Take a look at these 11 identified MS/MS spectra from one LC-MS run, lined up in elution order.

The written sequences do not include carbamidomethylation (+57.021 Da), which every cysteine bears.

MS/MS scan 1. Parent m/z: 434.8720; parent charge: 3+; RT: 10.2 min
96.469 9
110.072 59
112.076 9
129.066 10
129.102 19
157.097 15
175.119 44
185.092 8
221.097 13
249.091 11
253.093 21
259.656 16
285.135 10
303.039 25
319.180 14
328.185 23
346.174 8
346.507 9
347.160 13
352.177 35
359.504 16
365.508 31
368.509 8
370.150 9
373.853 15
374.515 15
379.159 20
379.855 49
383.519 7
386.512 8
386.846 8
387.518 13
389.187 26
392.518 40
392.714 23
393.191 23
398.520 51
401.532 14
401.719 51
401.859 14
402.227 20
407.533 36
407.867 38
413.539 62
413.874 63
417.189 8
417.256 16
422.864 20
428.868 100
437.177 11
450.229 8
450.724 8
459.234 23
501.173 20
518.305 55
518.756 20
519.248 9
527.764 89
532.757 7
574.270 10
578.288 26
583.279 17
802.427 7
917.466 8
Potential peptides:
1) M(+15.99)THDFHTNKR: 99%
PTMs: oxidation on M1; Error: +0.5 ppm; Bond coverage: 8 of 9
Fragment ions:
96.469 9 ?
110.072 59 immonium H
112.076 9 ?
129.066 10 ?
129.102 19 ?
157.097 15 ?
175.119 44 y1
185.092 8 b2-CH4SO
221.097 13 a2
249.091 11 b2
253.093 21 HD internal
259.656 16 y4²⁺
285.135 10 FH internal
303.039 25 ?
319.180 14 y5-H2O²⁺
328.185 23 y5²⁺
346.174 8 ?
346.507 9 ?
347.160 13 ?
352.177 35 y8³⁺
359.504 16 ?
365.508 31 ?
368.509 8 ?
370.150 9 ?
373.853 15 ?
374.515 15 ?
379.159 20 ?
379.855 49 ?
383.519 7 ?
386.512 8 ?
386.846 8 ?
387.518 13 ?
389.187 26 ?
392.518 40 ?
392.714 23 y6-H2O²⁺
393.191 23 ?
398.520 51 ?
401.532 14 ?
401.719 51 y6²⁺
401.859 14 ?
402.227 20 ?
407.533 36 ?
407.867 38 ?
413.539 62 precursor-CH4SO³⁺
413.874 63 precursor-CH4SO³⁺ M+1
417.189 8 ?
417.256 16 y3
422.864 20 ?
428.868 100 precursor-H2O³⁺
437.177 11 b4-CH4SO
450.229 8 y7-H2O²⁺
450.724 8 y7-NH3²⁺
459.234 23 y7²⁺
501.173 20 b4
518.305 55 y4
518.756 20 y8-H2O²⁺
519.248 9 y8-NH3²⁺
527.764 89 y8²⁺
532.757 7 ?
574.270 10 ?
578.288 26 y9²⁺
583.279 17 ?
802.427 7 y6
917.466 8 y7

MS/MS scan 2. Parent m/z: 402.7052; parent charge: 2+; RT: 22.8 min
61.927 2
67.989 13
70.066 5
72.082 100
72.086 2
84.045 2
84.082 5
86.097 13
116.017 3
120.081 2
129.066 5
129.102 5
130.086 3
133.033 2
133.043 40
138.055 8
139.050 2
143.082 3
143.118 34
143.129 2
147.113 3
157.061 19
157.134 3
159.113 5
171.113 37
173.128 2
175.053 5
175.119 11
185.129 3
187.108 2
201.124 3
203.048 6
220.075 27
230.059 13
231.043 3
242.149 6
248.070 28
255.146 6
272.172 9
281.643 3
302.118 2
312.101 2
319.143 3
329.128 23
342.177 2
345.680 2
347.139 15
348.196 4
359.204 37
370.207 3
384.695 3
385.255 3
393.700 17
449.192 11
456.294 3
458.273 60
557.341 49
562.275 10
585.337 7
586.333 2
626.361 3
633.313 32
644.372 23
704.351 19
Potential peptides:
1) CSVVSPR: 99%
PTMs: only the fixed ones; Error: -0.2 ppm; Bond coverage: 6 of 6
Fragment ions:
61.927 2 ?
67.989 13 ?
70.066 5 immonium P
72.082 100 immonium V
72.086 2 ?
84.045 2 ?
84.082 5 ?
86.097 13 ?
116.017 3 ?
120.081 2 ?
129.066 5 ?
129.102 5 ?
130.086 3 ?
133.033 2 ?
133.043 40 a1
138.055 8 ?
139.050 2 ?
143.082 3 ?
143.118 34 ?
143.129 2 ?
147.113 3 ?
157.061 19 ?
157.134 3 ?
159.113 5 SV-CO internal
171.113 37 ?
173.128 2 ?
175.053 5 ?
175.119 11 y1
185.129 3 ?
187.108 2 SV internal
201.124 3 ?
203.048 6 ?
220.075 27 a2
230.059 13 b2-H2O
231.043 3 ?
242.149 6 ?
248.070 28 b2
255.146 6 y2-NH3
272.172 9 y2
281.643 3 ?
302.118 2 ?
312.101 2 ?
319.143 3 a3
329.128 23 b3-H2O
342.177 2 y3-NH3
345.680 2 ?
347.139 15 b3
348.196 4 ?
359.204 37 y3
370.207 3 ?
384.695 3 ?
385.255 3 ?
393.700 17 precursor-H2O²⁺
449.192 11 ?
456.294 3 ?
458.273 60 y4
557.341 49 y5
562.275 10 ?
585.337 7 ?
586.333 2 ?
626.361 3 y6-H2O
633.313 32 ?
644.372 23 y6
704.351 19 ?

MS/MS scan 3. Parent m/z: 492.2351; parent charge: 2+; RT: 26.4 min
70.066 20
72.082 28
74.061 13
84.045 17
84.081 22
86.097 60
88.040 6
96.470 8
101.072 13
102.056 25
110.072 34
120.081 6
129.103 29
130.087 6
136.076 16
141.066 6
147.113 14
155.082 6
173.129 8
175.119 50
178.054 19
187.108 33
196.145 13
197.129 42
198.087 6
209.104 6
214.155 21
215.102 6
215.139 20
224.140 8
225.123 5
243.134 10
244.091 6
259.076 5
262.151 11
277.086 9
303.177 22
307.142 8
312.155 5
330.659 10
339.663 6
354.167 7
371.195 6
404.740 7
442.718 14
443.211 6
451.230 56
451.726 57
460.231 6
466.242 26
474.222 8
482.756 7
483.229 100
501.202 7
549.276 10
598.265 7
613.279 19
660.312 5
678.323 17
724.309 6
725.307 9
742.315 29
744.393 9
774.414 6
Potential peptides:
1) QLEM(+15.99)YQR: 99%
PTMs: oxidation on M4; Error: +1.5 ppm; Bond coverage: 5 of 6
Fragment ions:
70.066 20 ?
72.082 28 ?
74.061 13 ?
84.045 17 immonium E-H2O
84.081 22 ?
86.097 60 immonium L/I
88.040 6 ?
96.470 8 ?
101.072 13 a1
102.056 25 immonium E
110.072 34 ?
120.081 6 ?
129.103 29 ?
130.087 6 ?
136.076 16 immonium Y
141.066 6 ?
147.113 14 ?
155.082 6 ?
173.129 8 ?
175.119 50 y1
178.054 19 ?
187.108 33 ?
196.145 13 ?
197.129 42 ?
198.087 6 ?
209.104 6 ?
214.155 21 a2
215.102 6 ?
215.139 20 ?
224.140 8 b2-H2O
225.123 5 b2-NH3
243.134 10 ?
244.091 6 ?
259.076 5 ?
262.151 11 ?
277.086 9 ?
303.177 22 y2
307.142 8 y4²⁺
312.155 5 ?
330.659 10 ?
339.663 6 ?
354.167 7 b3-NH3
371.195 6 b3
404.740 7 ?
442.718 14 ?
443.211 6 ?
451.230 56 ?
451.726 57 ?
460.231 6 ?
466.242 26 y3
474.222 8 ?
482.756 7 ?
483.229 100 precursor-H2O²⁺
501.202 7 b4-NH3
549.276 10 y4-CH4SO
598.265 7 ?
613.279 19 y4
660.312 5 ?
678.323 17 y5-CH4SO
724.309 6 y5-H2O
725.307 9 ?
742.315 29 y5
744.393 9 ?
774.414 6 ?

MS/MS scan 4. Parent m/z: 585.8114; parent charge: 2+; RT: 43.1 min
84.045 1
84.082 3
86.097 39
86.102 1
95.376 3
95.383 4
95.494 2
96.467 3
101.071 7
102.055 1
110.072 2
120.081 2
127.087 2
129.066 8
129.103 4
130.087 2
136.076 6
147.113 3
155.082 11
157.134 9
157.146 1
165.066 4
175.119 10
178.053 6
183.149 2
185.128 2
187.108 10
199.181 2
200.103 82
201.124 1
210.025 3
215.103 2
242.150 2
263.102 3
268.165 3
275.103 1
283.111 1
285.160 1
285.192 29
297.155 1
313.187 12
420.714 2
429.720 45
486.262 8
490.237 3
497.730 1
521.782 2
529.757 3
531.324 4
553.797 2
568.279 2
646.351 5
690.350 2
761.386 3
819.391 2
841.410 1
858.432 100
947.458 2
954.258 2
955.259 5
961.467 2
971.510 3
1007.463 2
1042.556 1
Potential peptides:
1) GAAIPDDLKDR: 99%
PTMs: none; Error: +3.6 ppm; Bond coverage: 7 of 10
Fragment ions:
84.045 1 ?
84.082 3 immonium K-NH3
86.097 39 immonium L/I
86.102 1 ?
95.376 3 ?
95.383 4 ?
95.494 2 ?
96.467 3 ?
101.071 7 a2
102.055 1 ?
110.072 2 ?
120.081 2 ?
127.087 2 ?
129.066 8 b2
129.103 4 ?
130.087 2 ?
136.076 6 ?
147.113 3 ?
155.082 11 ?
157.134 9 AI-CO internal
157.146 1 ?
165.066 4 ?
175.119 10 y1
178.053 6 ?
183.149 2 ?
185.128 2 AI internal
187.108 10 ?
199.181 2 ?
200.103 82 b3
201.124 1 ?
210.025 3 ?
215.103 2 ?
242.150 2 ?
263.102 3 ?
268.165 3 ?
275.103 1 ?
283.111 1 ?
285.160 1 ?
285.192 29 a4
297.155 1 ?
313.187 12 b4
420.714 2 y7-H2O²⁺
429.720 45 y7²⁺
486.262 8 y8²⁺
490.237 3 b10-NH3²⁺
497.730 1 ?
521.782 2 y9²⁺
529.757 3 ?
531.324 4 y4
553.797 2 ?
568.279 2 ?
646.351 5 y5
690.350 2 ?
761.386 3 y6
819.391 2 ?
841.410 1 y7-NH3
858.432 100 y7
947.458 2 ?
954.258 2 ?
955.259 5 ?
961.467 2 ?
971.510 3 y8
1007.463 2 ?
1042.556 1 y9

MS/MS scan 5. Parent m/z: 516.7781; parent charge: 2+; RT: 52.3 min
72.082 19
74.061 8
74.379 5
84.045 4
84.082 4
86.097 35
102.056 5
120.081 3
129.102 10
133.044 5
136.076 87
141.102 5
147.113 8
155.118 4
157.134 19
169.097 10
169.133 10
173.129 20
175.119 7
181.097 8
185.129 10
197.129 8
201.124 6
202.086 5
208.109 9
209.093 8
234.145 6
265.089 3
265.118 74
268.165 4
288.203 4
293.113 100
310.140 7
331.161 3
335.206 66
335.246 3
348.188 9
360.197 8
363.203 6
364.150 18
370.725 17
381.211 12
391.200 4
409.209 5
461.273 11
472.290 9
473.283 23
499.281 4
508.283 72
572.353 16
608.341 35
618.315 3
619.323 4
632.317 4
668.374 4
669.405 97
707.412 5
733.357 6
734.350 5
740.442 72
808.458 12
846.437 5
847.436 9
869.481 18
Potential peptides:
1) YEAPVLNAR: 99%
PTMs: none; Error: +1.6 ppm; Bond coverage: 7 of 8
Fragment ions:
72.082 19 immonium V
74.061 8 ?
74.379 5 ?
84.045 4 immonium E-H2O
84.082 4 ?
86.097 35 immonium L/I
102.056 5 immonium E
120.081 3 ?
129.102 10 ?
133.044 5 ?
136.076 87 immonium Y
141.102 5 AP-CO internal
147.113 8 ?
155.118 4 ?
157.134 19 ?
169.097 10 AP internal
169.133 10 PV-CO internal
173.129 20 ?
175.119 7 y1
181.097 8 ?
185.129 10 ?
197.129 8 PV internal
201.124 6 ?
202.086 5 ?
208.109 9 ?
209.093 8 ?
234.145 6 ?
265.089 3 ?
265.118 74 a2
268.165 4 APV internal
288.203 4 ?
293.113 100 b2
310.140 7 ?
331.161 3 ?
335.206 66 y6²⁺
335.246 3 ?
348.188 9 ?
360.197 8 y3
363.203 6 ?
364.150 18 b3
370.725 17 y7²⁺
381.211 12 ?
391.200 4 ?
409.209 5 ?
461.273 11 ?
472.290 9 ?
473.283 23 y4
499.281 4 ?
508.283 72 ?
572.353 16 y5
608.341 35 ?
618.315 3 ?
619.323 4 ?
632.317 4 ?
668.374 4 ?
669.405 97 y6
707.412 5 ?
733.357 6 ?
734.350 5 ?
740.442 72 y7
808.458 12 ?
846.437 5 ?
847.436 9 ?
869.481 18 y8

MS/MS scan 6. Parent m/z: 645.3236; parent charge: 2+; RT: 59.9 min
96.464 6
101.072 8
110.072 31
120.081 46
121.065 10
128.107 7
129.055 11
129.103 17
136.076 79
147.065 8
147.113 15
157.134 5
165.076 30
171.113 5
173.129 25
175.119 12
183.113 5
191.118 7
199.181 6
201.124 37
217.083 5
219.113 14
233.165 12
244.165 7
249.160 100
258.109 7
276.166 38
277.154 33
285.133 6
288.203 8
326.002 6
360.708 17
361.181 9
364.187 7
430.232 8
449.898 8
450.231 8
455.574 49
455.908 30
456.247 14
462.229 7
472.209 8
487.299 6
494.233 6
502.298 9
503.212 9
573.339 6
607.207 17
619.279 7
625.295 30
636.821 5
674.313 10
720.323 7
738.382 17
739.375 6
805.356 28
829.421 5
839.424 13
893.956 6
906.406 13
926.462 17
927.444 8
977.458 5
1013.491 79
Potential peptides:
1) YLSSTLYADTR: 99%
PTMs: none; Error: +2.1 ppm; Bond coverage: 8 of 10
Fragment ions:
96.464 6 ?
101.072 8 ?
110.072 31 ?
120.081 46 ?
121.065 10 ?
128.107 7 ?
129.055 11 ?
129.103 17 ?
136.076 79 immonium Y
147.065 8 ?
147.113 15 ?
157.134 5 ?
165.076 30 ?
171.113 5 ?
173.129 25 LS-CO internal
175.119 12 y1
183.113 5 LS-H2O internal
191.118 7 ?
199.181 6 ?
201.124 37 LS internal
217.083 5 DT internal
219.113 14 ?
233.165 12 ?
244.165 7 ?
249.160 100 a2
258.109 7 ?
276.166 38 y2
277.154 33 b2
285.133 6 ?
288.203 8 ?
326.002 6 ?
360.708 17 ?
361.181 9 y6-NH3²⁺
364.187 7 b3
430.232 8 ?
449.898 8 ?
450.231 8 ?
455.574 49 ?
455.908 30 ?
456.247 14 ?
462.229 7 y4
472.209 8 ?
487.299 6 ?
494.233 6 ?
502.298 9 ?
503.212 9 ?
573.339 6 ?
607.207 17 ?
619.279 7 ?
625.295 30 y5
636.821 5 ?
674.313 10 ?
720.323 7 ?
738.382 17 y6
739.375 6 ?
805.356 28 ?
829.421 5 ?
839.424 13 y7
893.956 6 ?
906.406 13 ?
926.462 17 y8
927.444 8 ?
977.458 5 ?
1013.491 79 y9

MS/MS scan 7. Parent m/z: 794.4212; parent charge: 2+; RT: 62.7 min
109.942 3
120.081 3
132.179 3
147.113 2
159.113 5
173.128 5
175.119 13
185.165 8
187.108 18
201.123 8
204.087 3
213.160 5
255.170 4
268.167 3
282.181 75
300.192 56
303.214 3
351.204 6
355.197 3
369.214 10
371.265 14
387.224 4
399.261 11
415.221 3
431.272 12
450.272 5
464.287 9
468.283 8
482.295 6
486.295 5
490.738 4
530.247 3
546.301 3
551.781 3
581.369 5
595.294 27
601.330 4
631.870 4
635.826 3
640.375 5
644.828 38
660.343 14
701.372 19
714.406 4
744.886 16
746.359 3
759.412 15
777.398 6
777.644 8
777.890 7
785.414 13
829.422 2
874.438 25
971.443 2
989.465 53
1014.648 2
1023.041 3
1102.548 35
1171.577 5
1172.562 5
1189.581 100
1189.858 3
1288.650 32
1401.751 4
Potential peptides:
1) VSIVSLDDVNDQKR: 99%
PTMs: none; Error: +0.9 ppm; Bond coverage: 13 of 13
Fragment ions:
109.942 3 ?
120.081 3 ?
132.179 3 ?
147.113 2 ?
159.113 5 a2
173.128 5 SI-CO internal
175.119 13 y1
185.165 8 IV-CO internal
187.108 18 b2
201.123 8 SI internal
204.087 3 ?
213.160 5 IV internal
255.170 4 ?
268.167 3 ?
282.181 75 b3-H2O
300.192 56 b3
303.214 3 y2
351.204 6 ?
355.197 3 ?
369.214 10 ?
371.265 14 a4
387.224 4 SIVS internal
399.261 11 b4
415.221 3 VSLD internal
431.272 12 y3
450.272 5 ?
464.287 9 ?
468.283 8 b5-H2O
482.295 6 ?
486.295 5 b5
490.738 4 ?
530.247 3 ?
546.301 3 y4
551.781 3 y9²⁺
581.369 5 b6-H2O
595.294 27 y10²⁺
601.330 4 ?
631.870 4 ?
635.826 3 y11-H2O²⁺
640.375 5 ?
644.828 38 y11²⁺
660.343 14 y5
701.372 19 y12²⁺
714.406 4 b7
744.886 16 y13²⁺
746.359 3 ?
759.412 15 y6
777.398 6 ?
777.644 8 ?
777.890 7 ?
785.414 13 precursor-H2O²⁺
829.422 2 ?
874.438 25 y7
971.443 2 ?
989.465 53 y8
1014.648 2 ?
1023.041 3 ?
1102.548 35 y9
1171.577 5 y10-H2O
1172.562 5 y10-NH3
1189.581 100 y10
1189.858 3 ?
1288.650 32 y11
1401.751 4 ?

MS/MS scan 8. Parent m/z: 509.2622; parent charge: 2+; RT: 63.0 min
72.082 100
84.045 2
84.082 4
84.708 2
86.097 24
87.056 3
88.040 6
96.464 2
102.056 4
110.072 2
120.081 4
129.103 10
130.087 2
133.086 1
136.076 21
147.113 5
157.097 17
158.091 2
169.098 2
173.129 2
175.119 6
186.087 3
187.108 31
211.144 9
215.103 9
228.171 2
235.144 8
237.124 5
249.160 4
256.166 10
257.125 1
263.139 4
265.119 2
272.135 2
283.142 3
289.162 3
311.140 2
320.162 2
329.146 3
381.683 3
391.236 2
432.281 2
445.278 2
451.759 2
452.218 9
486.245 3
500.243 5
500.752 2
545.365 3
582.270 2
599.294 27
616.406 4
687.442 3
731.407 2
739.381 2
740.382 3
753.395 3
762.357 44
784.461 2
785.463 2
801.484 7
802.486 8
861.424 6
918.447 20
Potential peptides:
1) VGVYFYNR: 99%
PTMs: none; Error: +1.8 ppm; Bond coverage: 6 of 7
Fragment ions:
72.082 100 immonium V
84.045 2 ?
84.082 4 ?
84.708 2 ?
86.097 24 ?
87.056 3 immonium N
88.040 6 ?
96.464 2 ?
102.056 4 ?
110.072 2 ?
120.081 4 immonium F
129.103 10 a2
130.087 2 ?
133.086 1 ?
136.076 21 immonium Y
147.113 5 ?
157.097 17 b2
158.091 2 y1-NH3
169.098 2 ?
173.129 2 ?
175.119 6 y1
186.087 3 ?
187.108 31 ?
211.144 9 ?
215.103 9 ?
228.171 2 a3
235.144 8 VY-CO internal
237.124 5 ?
249.160 4 ?
256.166 10 b3
257.125 1 ?
263.139 4 VY internal
265.119 2 ?
272.135 2 y2-NH3
283.142 3 YF-CO internal
289.162 3 y2
311.140 2 YF internal
320.162 2 GVY internal
329.146 3 ?
381.683 3 y5²⁺
391.236 2 ?
432.281 2 ?
445.278 2 ?
451.759 2 ?
452.218 9 ?
486.245 3 ?
500.243 5 ?
500.752 2 precursor-NH3²⁺
545.365 3 ?
582.270 2 y4-NH3
599.294 27 y4
616.406 4 ?
687.442 3 ?
731.407 2 ?
739.381 2 ?
740.382 3 ?
753.395 3 ?
762.357 44 y5
784.461 2 ?
785.463 2 ?
801.484 7 ?
802.486 8 ?
861.424 6 y6
918.447 20 y7

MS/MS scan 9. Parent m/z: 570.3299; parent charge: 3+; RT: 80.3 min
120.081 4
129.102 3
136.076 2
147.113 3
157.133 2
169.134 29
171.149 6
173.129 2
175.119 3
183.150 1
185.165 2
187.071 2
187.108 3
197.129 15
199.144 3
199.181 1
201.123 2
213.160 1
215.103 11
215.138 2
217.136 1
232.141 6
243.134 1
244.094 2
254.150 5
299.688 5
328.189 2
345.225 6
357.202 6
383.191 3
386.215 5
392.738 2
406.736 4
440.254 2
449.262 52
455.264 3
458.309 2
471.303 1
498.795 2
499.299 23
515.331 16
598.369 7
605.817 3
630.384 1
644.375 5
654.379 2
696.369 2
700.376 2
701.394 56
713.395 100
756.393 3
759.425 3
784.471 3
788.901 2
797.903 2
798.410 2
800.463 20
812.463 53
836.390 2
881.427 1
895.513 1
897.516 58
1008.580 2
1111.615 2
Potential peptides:
1) RTGAIVDVPVGEGLLGR: 99%
PTMs: none; Error: +2.7 ppm; Bond coverage: 13 of 16
Fragment ions:
120.081 4 ?
129.102 3 ?
136.076 2 ?
147.113 3 ?
157.133 2 ?
169.134 29 VP-CO internal
171.149 6 ?
173.129 2 ?
175.119 3 y1
183.150 1 ?
185.165 2 IV-CO internal
187.071 2 GE internal
187.108 3 VD-CO internal
197.129 15 VP internal
199.144 3 ?
199.181 1 ?
201.123 2 ?
213.160 1 IV internal
215.103 11 VD internal
215.138 2 ?
217.136 1 ?
232.141 6 y2
243.134 1 ?
244.094 2 GEG internal
254.150 5 PVG internal
299.688 5 b6²⁺
328.189 2 IVD internal
345.225 6 y3
357.202 6 b7²⁺
383.191 3 PVGE internal
386.215 5 b4
392.738 2 ?
406.736 4 b8²⁺
440.254 2 y9-H2O²⁺
449.262 52 y9²⁺
455.264 3 b9²⁺
458.309 2 y4
471.303 1 a5
498.795 2 y10²⁺
499.299 23 b5
515.331 16 y5
598.369 7 b6
605.817 3 ?
630.384 1 ?
644.375 5 y6
654.379 2 ?
696.369 2 b7-NH3
700.376 2 ?
701.394 56 y7
713.395 100 b7
756.393 3 ?
759.425 3 b16-NH3²⁺
784.471 3 a8
788.901 2 ?
797.903 2 ?
798.410 2 ?
800.463 20 y8
812.463 53 b8
836.390 2 ?
881.427 1 ?
895.513 1 ?
897.516 58 y9
1008.580 2 b10
1111.615 2 y11

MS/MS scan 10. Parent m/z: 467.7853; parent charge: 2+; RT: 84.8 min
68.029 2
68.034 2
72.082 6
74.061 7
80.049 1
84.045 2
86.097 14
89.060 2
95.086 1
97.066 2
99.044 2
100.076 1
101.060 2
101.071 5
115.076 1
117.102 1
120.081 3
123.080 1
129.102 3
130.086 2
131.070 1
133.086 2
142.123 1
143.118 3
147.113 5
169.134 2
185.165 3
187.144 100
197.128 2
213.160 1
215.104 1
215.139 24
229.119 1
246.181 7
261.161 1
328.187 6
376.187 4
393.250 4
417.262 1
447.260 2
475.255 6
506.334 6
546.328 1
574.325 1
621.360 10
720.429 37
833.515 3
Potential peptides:
1) TLVDLFVK: 99%
PTMs: none; Error: +2.7 ppm; Bond coverage: 7 of 7
Fragment ions:
68.029 2 ?
68.034 2 ?
72.082 6 immonium V
74.061 7 a1
80.049 1 ?
84.045 2 ?
86.097 14 immonium L/I
89.060 2 ?
95.086 1 ?
97.066 2 ?
99.044 2 ?
100.076 1 ?
101.060 2 ?
101.071 5 ?
115.076 1 ?
117.102 1 ?
120.081 3 immonium F
123.080 1 ?
129.102 3 y1-H2O
130.086 2 y1-NH3
131.070 1 ?
133.086 2 ?
142.123 1 ?
143.118 3 ?
147.113 5 y1
169.134 2 ?
185.165 3 LV-CO internal
187.144 100 a2
197.128 2 b2-H2O
213.160 1 LV internal
215.104 1 VD internal
215.139 24 b2
229.119 1 DL internal
246.181 7 y2
261.161 1 LF internal
328.187 6 LVD internal
376.187 4 DLF internal
393.250 4 y3
417.262 1 y7²⁺
447.260 2 ?
475.255 6 VDLF internal
506.334 6 y4
546.328 1 ?
574.325 1 ?
621.360 10 y5
720.429 37 y6
833.515 3 y7

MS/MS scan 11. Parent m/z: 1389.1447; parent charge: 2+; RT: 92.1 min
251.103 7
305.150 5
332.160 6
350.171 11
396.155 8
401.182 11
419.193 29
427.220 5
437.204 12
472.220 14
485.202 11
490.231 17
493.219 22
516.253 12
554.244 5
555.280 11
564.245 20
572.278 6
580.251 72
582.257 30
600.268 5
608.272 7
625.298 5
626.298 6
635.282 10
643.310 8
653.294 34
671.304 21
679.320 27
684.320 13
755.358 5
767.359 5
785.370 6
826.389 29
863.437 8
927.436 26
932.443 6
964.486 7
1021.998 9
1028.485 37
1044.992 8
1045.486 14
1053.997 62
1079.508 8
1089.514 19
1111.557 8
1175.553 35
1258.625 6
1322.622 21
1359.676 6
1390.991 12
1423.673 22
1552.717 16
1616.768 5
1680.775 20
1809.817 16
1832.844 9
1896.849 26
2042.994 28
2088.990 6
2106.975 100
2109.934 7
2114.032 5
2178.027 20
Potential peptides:
1) SVYSYAPLSEQETFFTTFVSGNM(+15.99)R: 99%
PTMs: oxidation on M23; Error: +2.1 ppm; Bond coverage: 17 of 23
Fragment ions:
251.103 7 YS internal
305.150 5 ?
332.160 6 b3-H2O
350.171 11 b3
396.155 8 ?
401.182 11 ?
419.193 29 b4-H2O
427.220 5 PLSE internal
437.204 12 b4
472.220 14 ?
485.202 11 YSYA internal
490.231 17 ?
493.219 22 y4
516.253 12 y5-CH4SO
554.244 5 ?
555.280 11 PLSEQ internal
564.245 20 ?
572.278 6 ?
580.251 72 y5
582.257 30 b5-H2O
600.268 5 b5
608.272 7 ?
625.298 5 ?
626.298 6 ?
635.282 10 ?
643.310 8 a6
653.294 34 b6-H2O
671.304 21 b6
679.320 27 y6
684.320 13 PLSEQE internal
755.358 5 ?
767.359 5 ?
785.370 6 ?
826.389 29 y7
863.437 8 b8-H2O
927.436 26 y8
932.443 6 ?
964.486 7 y9-CH4SO
1021.998 9 y18-CH4SO²⁺
1028.485 37 y9
1044.992 8 y18-H2O²⁺
1045.486 14 y18-NH3²⁺
1053.997 62 y18²⁺
1079.508 8 b10-H2O
1089.514 19 y19²⁺
1111.557 8 y10-CH4SO
1175.553 35 y10
1258.625 6 y11-CH4SO
1322.622 21 y11
1359.676 6 y12-CH4SO
1390.991 12 ?
1423.673 22 y12
1552.717 16 y13
1616.768 5 y14-CH4SO
1680.775 20 y14
1809.817 16 y15
1832.844 9 b16-H2O
1896.849 26 y16
2042.994 28 y18-CH4SO
2088.990 6 y18-H2O
2106.975 100 y18
2109.934 7 ?
2114.032 5 y19-CH4SO
2178.027 20 y19

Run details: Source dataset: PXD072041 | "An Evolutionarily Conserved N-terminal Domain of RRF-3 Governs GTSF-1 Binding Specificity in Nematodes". Organisms in this study: Caenorhabditis briggsae and Pristionchus pacificus. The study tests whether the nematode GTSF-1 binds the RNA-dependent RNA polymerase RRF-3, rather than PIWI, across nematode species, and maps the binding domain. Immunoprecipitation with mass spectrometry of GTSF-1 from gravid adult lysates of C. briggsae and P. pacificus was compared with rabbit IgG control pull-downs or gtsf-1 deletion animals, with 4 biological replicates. Gravid adult lysate immunoprecipitation; short SDS-PAGE run, in-gel trypsin digestion, StageTip desalting; nano-LC C18 94 min gradient on Q Exactive Plus, top 10 data-dependent acquisition, label-free quantification with MaxQuant. Conditions of this sample: material: whole animals (gravid adults); genotype: wild type; treatment: IgG control (rabbit IgG); time: adult; extract: immunoprecipitation. For digestion, trypsin was used. The fragmentation method was HCD, and the measurements were made on Q Exactive Plus.